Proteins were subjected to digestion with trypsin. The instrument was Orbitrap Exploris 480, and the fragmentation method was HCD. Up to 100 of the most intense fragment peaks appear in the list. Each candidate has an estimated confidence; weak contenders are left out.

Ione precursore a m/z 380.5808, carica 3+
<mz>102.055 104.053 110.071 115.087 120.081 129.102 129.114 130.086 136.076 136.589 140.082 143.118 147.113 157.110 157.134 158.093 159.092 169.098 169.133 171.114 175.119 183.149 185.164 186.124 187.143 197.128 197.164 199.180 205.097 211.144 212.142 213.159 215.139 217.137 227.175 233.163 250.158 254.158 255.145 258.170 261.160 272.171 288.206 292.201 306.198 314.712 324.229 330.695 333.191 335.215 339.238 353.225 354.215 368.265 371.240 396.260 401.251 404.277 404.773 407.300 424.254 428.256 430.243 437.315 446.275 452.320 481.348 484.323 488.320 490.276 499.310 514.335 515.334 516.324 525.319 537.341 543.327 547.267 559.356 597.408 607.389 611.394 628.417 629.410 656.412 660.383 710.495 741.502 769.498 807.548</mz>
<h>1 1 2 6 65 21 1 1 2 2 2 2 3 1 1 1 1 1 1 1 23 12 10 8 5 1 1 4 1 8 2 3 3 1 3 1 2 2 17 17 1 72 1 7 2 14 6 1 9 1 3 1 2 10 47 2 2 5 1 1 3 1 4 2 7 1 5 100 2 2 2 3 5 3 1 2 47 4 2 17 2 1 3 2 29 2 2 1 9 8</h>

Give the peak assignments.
{"y4": 484.323, "y2": 272.171, "immonium F": 120.081, "b5": 543.327, "y3": 371.240, "b6": 656.412, "y1": 175.119, "y2-NH3": 255.145, "y5": 597.408, "PI-CO internal": 183.149, "LV-CO internal": 185.164, "b7": 769.498, "b3": 333.191, "PI internal": 211.144, "y7": 807.548, "y3++": 186.124, "PII internal": 324.229, "y7++": 404.277, "a5": 515.334, "II-CO internal": 199.180, "b4": 430.243, "KPI internal": 339.238, "LV internal": 213.159, "II internal": 227.175, "a6": 628.417, "y3-NH3": 354.215, "y9-NH3++": 488.320, "y2++": 136.589, "y6": 710.495, "GKPI internal": 396.260, "PIIL internal": 437.315, "KPII internal": 452.320, "b5-H2O": 525.319, "b2": 205.097, "VP-CO internal": 169.133, "VP internal": 197.128, "a7": 741.502, "immonium R": 129.114, "y1-H2O": 157.110, "y1-NH3": 158.093}

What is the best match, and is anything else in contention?
FGKPIILVPR
Estimated probability: 0.99
Next best: none found

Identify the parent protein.
Glycosyltransferase (pssE, Q1MD34, Rhizobium johnstonii), residues 80 to 89; it is shared, with other genes numbering 11.

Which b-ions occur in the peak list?
b2, b3, b4, b5, b6 and b7.

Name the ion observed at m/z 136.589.
The peak at m/z 136.589 is the ion y2++, which here means the last 2 residues (PR), charge 2+.

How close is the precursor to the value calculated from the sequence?
The m/z should be 380.5815 in theory, so the error is -1.8 ppm.